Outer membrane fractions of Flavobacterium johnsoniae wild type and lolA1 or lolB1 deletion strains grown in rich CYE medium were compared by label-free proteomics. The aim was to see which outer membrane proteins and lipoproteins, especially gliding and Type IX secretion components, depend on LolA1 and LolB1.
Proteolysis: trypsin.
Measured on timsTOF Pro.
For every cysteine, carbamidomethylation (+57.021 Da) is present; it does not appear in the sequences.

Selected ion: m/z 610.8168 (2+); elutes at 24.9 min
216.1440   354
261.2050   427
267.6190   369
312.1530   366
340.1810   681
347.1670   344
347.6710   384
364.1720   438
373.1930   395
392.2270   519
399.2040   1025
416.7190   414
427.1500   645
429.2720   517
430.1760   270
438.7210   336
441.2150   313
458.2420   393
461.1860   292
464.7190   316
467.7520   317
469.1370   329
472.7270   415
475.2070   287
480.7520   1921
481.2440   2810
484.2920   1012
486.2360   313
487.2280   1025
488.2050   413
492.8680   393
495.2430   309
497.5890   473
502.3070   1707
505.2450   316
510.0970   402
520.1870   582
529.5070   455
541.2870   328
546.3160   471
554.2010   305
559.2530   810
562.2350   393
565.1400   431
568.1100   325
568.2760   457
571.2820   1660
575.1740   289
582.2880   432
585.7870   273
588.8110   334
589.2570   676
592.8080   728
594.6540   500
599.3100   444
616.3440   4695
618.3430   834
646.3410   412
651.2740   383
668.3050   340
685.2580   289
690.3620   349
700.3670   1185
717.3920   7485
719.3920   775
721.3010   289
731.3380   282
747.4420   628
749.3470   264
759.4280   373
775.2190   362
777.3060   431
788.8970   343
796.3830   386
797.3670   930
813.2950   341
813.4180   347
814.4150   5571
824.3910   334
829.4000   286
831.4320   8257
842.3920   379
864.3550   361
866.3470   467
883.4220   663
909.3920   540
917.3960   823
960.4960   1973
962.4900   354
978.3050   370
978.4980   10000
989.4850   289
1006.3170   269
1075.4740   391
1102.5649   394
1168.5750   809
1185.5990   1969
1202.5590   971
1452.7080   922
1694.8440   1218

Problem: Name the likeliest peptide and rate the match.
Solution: {"EIFNTNQNIK": 0.99}

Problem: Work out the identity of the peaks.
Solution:
480.7520,y_8-18(2+)
481.2440,y_8-17(2+)
484.2920,y_4-18
486.2360,b_4-18
487.2280,b_4-17
502.3070,y_4
599.3100,y_5-17
616.3440,y_5
700.3670,y_6-17
717.3920,y_6
813.4180,y_7-18
814.4150,y_7-17
829.4000,b_7-18
831.4320,y_7
960.4960,y_8-18
978.4980,y_8

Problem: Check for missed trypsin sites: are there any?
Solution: It has none.

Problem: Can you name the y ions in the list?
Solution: y4, y5, y6, y7 and y8.